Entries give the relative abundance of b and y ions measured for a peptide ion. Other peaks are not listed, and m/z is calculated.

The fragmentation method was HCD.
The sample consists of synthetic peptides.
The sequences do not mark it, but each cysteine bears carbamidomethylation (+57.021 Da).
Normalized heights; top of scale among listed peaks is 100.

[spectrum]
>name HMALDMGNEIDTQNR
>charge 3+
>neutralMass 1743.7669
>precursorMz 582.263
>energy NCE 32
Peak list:
175.119 -> I=9 <y1>
269.107 -> I=15 <b2>
289.162 -> I=5 <y2>
340.144 -> I=8 <b3>
378.662 -> I=4 <b7++>
417.220 -> I=9 <y3>
453.228 -> I=9 <b4>
500.205 -> I=11 <b9++>
518.268 -> I=38 <y4>
568.255 -> I=39 <b5>
633.295 -> I=100 <y5>
699.295 -> I=12 <b6>
746.379 -> I=35 <y6>
756.317 -> I=16 <b7>
870.360 -> I=16 <b8>
875.422 -> I=8 <y7>
989.465 -> I=3 <y8>
999.402 -> I=20 <b9>
1046.486 -> I=2 <y9>

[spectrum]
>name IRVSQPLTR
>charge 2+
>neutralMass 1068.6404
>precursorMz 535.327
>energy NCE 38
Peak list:
175.119 -> I=76 <y1>
270.192 -> I=17 <b2>
276.167 -> I=10 <y2>
292.679 -> I=11 <b5++>
341.206 -> I=5 <b6++>
389.251 -> I=3 <y3>
448.272 -> I=3 <b8++>
456.293 -> I=9 <b4>
478.785 -> I=12 <y8++>
486.303 -> I=38 <y4>
584.352 -> I=100 <b5>
614.362 -> I=11 <y5>
681.404 -> I=5 <b6>
701.394 -> I=63 <y6>
794.488 -> I=20 <b7>
800.462 -> I=93 <y7>
895.536 -> I=11 <b8>

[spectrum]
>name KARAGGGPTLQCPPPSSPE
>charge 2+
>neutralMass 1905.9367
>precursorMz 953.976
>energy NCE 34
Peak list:
148.060 -> I=2 <y1>
245.113 -> I=67 <y2>
332.145 -> I=14 <y3>
356.240 -> I=3 <b3>
398.725 -> I=1 <b9++>
427.278 -> I=2 <b4>
455.267 -> I=4 <b10++>
484.299 -> I=3 <b5>
516.230 -> I=10 <y5>
519.296 -> I=6 <b11++>
541.320 -> I=2 <b6>
598.342 -> I=4 <b7>
599.311 -> I=11 <b12++>
613.283 -> I=64 <y6>
647.838 -> I=14 <b13++>
695.395 -> I=2 <b8>
696.364 -> I=17 <b14++>
710.336 -> I=100 <y7>
744.891 -> I=4 <b15++>
788.407 -> I=8 <b16++>
796.442 -> I=3 <b9>
831.923 -> I=11 <b17++>
870.366 -> I=5 <y8>
880.449 -> I=1 <b18++>
909.526 -> I=9 <b10>
1037.585 -> I=18 <b11>
1197.616 -> I=15 <b12>
1294.668 -> I=5 <b13>
1391.721 -> I=1 <b14>

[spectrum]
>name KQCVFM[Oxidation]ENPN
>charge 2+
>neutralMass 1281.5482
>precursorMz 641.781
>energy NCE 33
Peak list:
133.061 -> I=3 <y1>
230.114 -> I=100 <y2>
257.161 -> I=4 <b2>
332.168 -> I=4 <b5++>
344.156 -> I=5 <y3>
405.685 -> I=4 <b6++>
417.191 -> I=6 <b3>
470.207 -> I=2 <b7++>
516.260 -> I=17 <b4>
527.228 -> I=1 <b8++>
575.755 -> I=1 <b9++>
620.234 -> I=1 <y5>
663.328 -> I=17 <b5>
810.364 -> I=7 <b6>
939.406 -> I=8 <b7>
1053.449 -> I=19 <b8>

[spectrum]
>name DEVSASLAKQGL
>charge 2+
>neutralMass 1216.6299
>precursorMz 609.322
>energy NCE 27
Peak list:
132.102 -> I=5 <y1>
189.123 -> I=11 <y2>
245.077 -> I=100 <b2>
315.203 -> I=1 <y6++>
317.182 -> I=8 <y3>
344.145 -> I=29 <b3>
358.719 -> I=1 <y7++>
394.237 -> I=1 <y8++>
431.177 -> I=10 <b4>
437.753 -> I=1 <y9++>
445.277 -> I=22 <y4>
451.235 -> I=1 <b9++>
487.287 -> I=5 <y10++>
502.214 -> I=3 <b5>
515.264 -> I=1 <b10++>
516.314 -> I=26 <y5>
543.775 -> I=2 <b11++>
551.809 -> I=1 <y11++>
589.246 -> I=3 <b6>
629.398 -> I=12 <y6>
702.330 -> I=1 <b7>
716.430 -> I=26 <y7>
773.368 -> I=3 <b8>
787.467 -> I=14 <y8>
874.499 -> I=36 <y9>
901.463 -> I=1 <b9>
973.568 -> I=6 <y10>
1029.521 -> I=4 <b10>
1086.543 -> I=2 <b11>

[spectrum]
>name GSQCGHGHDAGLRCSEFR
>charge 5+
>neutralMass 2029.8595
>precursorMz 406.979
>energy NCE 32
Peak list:
145.061 -> I=16 <b2>
175.119 -> I=55 <y1>
226.119 -> I=9 <y3++>
322.187 -> I=81 <y2>
427.701 -> I=6 <y6++>
449.879 -> I=10 <y11+++>
451.230 -> I=11 <y3>
468.886 -> I=21 <y12+++>
484.243 -> I=4 <y7++>
512.753 -> I=100 <y8++>
514.572 -> I=24 <y13+++>
538.262 -> I=16 <y4>
548.272 -> I=97 <y9++>
586.923 -> I=13 <y15+++>
605.785 -> I=77 <y10++>
674.315 -> I=17 <y11++>
698.293 -> I=18 <y5>
702.826 -> I=44 <y12++>

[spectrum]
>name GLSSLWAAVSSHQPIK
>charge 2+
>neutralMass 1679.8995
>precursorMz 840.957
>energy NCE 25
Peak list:
147.113 -> I=29 <y1>
357.250 -> I=61 <y3>
458.261 -> I=27 <b5>
612.330 -> I=24 <y11++>
715.377 -> I=31 <b7>
796.431 -> I=70 <y7>
895.500 -> I=77 <y8>
966.537 -> I=50 <y9>
1037.574 -> I=100 <y10>
1223.653 -> I=97 <y11>
1324.664 -> I=50 <b13>

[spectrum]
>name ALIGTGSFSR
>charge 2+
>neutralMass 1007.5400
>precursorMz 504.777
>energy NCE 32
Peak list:
175.119 -> I=3 <y1>
185.128 -> I=31 <b2>
262.151 -> I=2 <y2>
298.213 -> I=2 <b3>
327.664 -> I=1 <y6++>
355.234 -> I=1 <b4>
356.175 -> I=1 <y7++>
409.219 -> I=2 <y3>
412.717 -> I=1 <y8++>
456.282 -> I=1 <b5>
496.251 -> I=5 <y4>
553.273 -> I=19 <y5>
654.321 -> I=19 <y6>
711.342 -> I=100 <y7>
824.426 -> I=47 <y8>
937.510 -> I=1 <y9>

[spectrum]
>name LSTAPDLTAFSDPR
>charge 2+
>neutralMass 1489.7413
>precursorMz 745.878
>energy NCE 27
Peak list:
175.119 -> I=1 <y1>
201.123 -> I=6 <b2>
272.172 -> I=100 <y2>
302.171 -> I=9 <b3>
373.208 -> I=9 <b4>
387.199 -> I=1 <y3>
470.261 -> I=1 <b5>
474.231 -> I=3 <y4>
559.777 -> I=24 <y10++>
585.288 -> I=1 <b6>
595.296 -> I=5 <y11++>
621.299 -> I=6 <y5>
645.820 -> I=1 <y12++>
689.336 -> I=1 <y13++>
692.336 -> I=8 <y6>
698.372 -> I=1 <b7>
793.384 -> I=11 <y7>
799.420 -> I=1 <b8>
870.457 -> I=1 <b9>
906.468 -> I=4 <y8>
1017.525 -> I=1 <b10>
1021.495 -> I=3 <y9>
1104.557 -> I=1 <b11>
1118.548 -> I=60 <y10>
1189.585 -> I=4 <y11>
1219.584 -> I=3 <b12>
1290.632 -> I=3 <y12>
1377.664 -> I=1 <y13>

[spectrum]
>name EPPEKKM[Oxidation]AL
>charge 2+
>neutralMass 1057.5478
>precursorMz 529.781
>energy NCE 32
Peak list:
132.102 -> I=5 <y1>
203.139 -> I=11 <y2>
227.103 -> I=32 <b2>
350.174 -> I=4 <y3>
355.198 -> I=14 <b6++>
416.733 -> I=36 <y7++>
464.234 -> I=31 <b8++>
465.260 -> I=63 <y8++>
478.269 -> I=16 <y4>
606.364 -> I=19 <y5>
735.407 -> I=11 <y6>
832.460 -> I=100 <y7>

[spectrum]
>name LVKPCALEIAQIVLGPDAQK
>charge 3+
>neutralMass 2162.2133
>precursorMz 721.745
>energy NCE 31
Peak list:
147.113 -> I=14 <y1>
213.160 -> I=15 <b2>
275.171 -> I=5 <y2>
346.208 -> I=11 <y3>
456.255 -> I=11 <b8++>
461.235 -> I=4 <y4>
512.797 -> I=10 <b9++>
548.315 -> I=9 <b10++>
558.288 -> I=29 <y5>
570.325 -> I=6 <y11++>
598.338 -> I=3 <b5>
612.344 -> I=21 <b11++>
615.310 -> I=100 <y6>
668.886 -> I=10 <b12++>
669.375 -> I=17 <b6>
728.394 -> I=55 <y7>
782.459 -> I=7 <b7>
783.448 -> I=12 <y15++>
827.462 -> I=51 <y8>
911.502 -> I=30 <b8>
940.546 -> I=20 <y9>
1024.586 -> I=11 <b9>
1025.572 -> I=7 <y19++>
1068.605 -> I=8 <y10>
1095.623 -> I=12 <b10>
1139.642 -> I=4 <y11>
1223.682 -> I=18 <b11>
1336.766 -> I=4 <b12>

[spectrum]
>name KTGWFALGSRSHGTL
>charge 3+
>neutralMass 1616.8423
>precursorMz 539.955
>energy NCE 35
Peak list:
132.102 -> I=30 <y1>
230.150 -> I=13 <b2>
233.150 -> I=27 <y2>
287.171 -> I=4 <b3>
407.712 -> I=10 <y8++>
427.230 -> I=5 <y4>
473.251 -> I=7 <b4>
499.773 -> I=9 <y10++>
573.307 -> I=24 <y11++>
596.317 -> I=8 <b11++>
620.319 -> I=29 <b5>
664.847 -> I=21 <b12++>
670.363 -> I=10 <y6>
691.356 -> I=32 <b6>
693.357 -> I=24 <b13++>
694.857 -> I=24 <y13++>
743.881 -> I=10 <b14++>
745.381 -> I=29 <y14++>
757.395 -> I=17 <y7>
814.417 -> I=100 <y8>
927.501 -> I=62 <y9>
998.538 -> I=57 <y10>
1145.606 -> I=29 <y11>